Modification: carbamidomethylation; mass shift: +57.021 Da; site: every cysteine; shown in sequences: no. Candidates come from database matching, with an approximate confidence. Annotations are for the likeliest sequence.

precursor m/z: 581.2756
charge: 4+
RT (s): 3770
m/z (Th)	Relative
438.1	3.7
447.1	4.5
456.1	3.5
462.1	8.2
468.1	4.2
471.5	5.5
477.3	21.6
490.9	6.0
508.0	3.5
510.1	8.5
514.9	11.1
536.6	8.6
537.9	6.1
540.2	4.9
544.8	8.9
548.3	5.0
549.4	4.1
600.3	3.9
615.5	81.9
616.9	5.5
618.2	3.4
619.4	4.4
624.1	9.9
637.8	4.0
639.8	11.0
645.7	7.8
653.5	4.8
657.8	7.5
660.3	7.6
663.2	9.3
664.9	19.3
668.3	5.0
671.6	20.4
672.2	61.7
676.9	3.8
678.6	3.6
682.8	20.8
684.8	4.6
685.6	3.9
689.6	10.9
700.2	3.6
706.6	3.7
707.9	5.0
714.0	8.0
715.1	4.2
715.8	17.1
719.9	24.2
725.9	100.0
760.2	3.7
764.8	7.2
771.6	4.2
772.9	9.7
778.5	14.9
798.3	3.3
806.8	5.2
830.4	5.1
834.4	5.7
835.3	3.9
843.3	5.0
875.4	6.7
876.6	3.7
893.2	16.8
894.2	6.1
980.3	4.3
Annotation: 477.3 -> b13 3+ | 615.5 -> b11 2+ | 639.8 -> b17 3+ | 663.2 -> y5 | 672.2 -> b12 2+ | 682.8 -> b18 3+ | 715.8 -> b13 2+ | 725.9 -> b19 3+ | 772.9 -> b14 2+ | 893.2 -> y7 | 894.2 -> y7 isotope | 980.3 -> y8
Candidate: RDDSATLRVTNLSDDTREEE
Probability: 99%
Formula: C91H152N30O41
Theoretical neutral mass: 2321.0731 Da
Mass error: +0.1 ppm
Cleavages seen: 8 of 19
Protein: Eukaryotic translation initiation factor 3 subunit G (tif35, P78795)
Position in protein: 198-217
Neutral mass: 2321.073 Da

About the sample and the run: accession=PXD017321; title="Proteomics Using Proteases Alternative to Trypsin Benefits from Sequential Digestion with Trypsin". The sample was sourced from Schizosaccharomyces pombe OY26. The study compares proteases alternative to trypsin (elastase, AspN, GluC, chymotrypsin, proteinase K), alone or in sequential digestion with trypsin, for protein identification and sequence coverage in fission yeast whole cell lysates. The runs deposited here are replicate digests of one lysate with AspN or GluC. Sample conditions: strain: oy26; material: whole cell lysate; extract: in-gel digest with GluC. Digestion of the proteins employed Glu-C. These are CID spectra acquired on LTQ Orbitrap Elite. The fragment scans are low resolution (about ±0.5 m/z).